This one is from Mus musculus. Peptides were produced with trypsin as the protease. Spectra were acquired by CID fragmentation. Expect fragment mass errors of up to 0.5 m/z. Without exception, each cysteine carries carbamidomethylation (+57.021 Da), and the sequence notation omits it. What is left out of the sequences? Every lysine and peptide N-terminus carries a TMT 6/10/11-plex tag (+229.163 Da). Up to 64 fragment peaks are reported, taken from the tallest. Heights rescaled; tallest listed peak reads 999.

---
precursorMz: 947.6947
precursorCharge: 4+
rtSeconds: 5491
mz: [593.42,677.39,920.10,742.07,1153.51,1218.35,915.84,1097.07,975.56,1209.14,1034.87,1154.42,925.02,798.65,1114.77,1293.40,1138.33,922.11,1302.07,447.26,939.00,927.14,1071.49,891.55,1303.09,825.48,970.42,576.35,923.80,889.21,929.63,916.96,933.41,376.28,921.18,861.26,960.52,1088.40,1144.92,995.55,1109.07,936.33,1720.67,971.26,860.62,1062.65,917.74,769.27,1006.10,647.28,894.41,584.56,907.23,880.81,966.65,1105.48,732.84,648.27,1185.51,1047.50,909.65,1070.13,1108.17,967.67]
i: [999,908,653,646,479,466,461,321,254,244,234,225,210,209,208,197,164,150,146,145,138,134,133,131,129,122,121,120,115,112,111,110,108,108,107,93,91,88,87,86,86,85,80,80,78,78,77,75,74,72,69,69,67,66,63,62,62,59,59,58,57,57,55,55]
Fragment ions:
- 593.42: y9^2
- 677.39: y11^2
- 920.10: y16^2
- 742.07: y12^2
- 1153.51: b22^2
- 1218.35: b23^2
- 915.84: b17-H2O^2
- 1097.07: b21^2
- 975.56: b18^2
- 1209.14: b23-H2O^2
- 1034.87: y19^2
- 925.02: b17^2
- 798.65: y13^2
- 1302.07: b25^2 or b26-H3PO4^2
- 447.26: y2
- 1071.49: y8-NH3
- 891.55: y15^2
- 970.42: y17^2
- 576.35: y3
- 376.28: y1
- 1720.67: b15
- 1062.65: b8
- 769.27: b5
- 1006.10: y18^2
- 647.28: y4
- 966.65: b18-H2O^2
- 1105.48: y21^2
- 1185.51: y9
- 1070.13: y20^2
Best candidate: GEGES[Phospho]PPVNGTDEAAGATGDAIEPAPPSQEAEAK
ID confidence: fairly confident
Mods: phosphorylation on S5; Chemical formula: C150[13C]8H250N39[15N]2O64P; Calculated mass: 3786.7515 Da; Error: -0.5 ppm; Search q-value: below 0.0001; Protein match: MARCKS-related protein (Marcksl1, P28667); Organism: Mus musculus; Order not shown by the fragments: G1-S5, P6-V8, N9-E13, D20-A21, P24-A25, P26-E30